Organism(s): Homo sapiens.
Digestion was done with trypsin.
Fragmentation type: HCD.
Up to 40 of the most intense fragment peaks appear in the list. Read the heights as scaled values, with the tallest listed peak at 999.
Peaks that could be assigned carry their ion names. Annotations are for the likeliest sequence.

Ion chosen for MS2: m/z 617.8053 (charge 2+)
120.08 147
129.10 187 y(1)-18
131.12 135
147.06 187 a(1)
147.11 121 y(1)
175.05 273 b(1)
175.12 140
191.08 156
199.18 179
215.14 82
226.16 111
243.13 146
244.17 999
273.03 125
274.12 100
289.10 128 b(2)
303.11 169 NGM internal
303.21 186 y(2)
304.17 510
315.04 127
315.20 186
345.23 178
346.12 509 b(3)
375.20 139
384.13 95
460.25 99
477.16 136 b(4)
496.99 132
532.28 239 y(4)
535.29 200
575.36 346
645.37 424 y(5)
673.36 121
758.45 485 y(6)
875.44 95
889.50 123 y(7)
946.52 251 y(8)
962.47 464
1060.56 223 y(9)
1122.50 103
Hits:
1. (+43.01)-MNGMLLNDRK	very high, 99%
PTMs: carbamylation on the N-terminus
Elemental formula: C49H87N17O16S2
Matched intensity: 42%
Bond coverage: 8 of 9
Precursor neutral mass: 1233.596 Da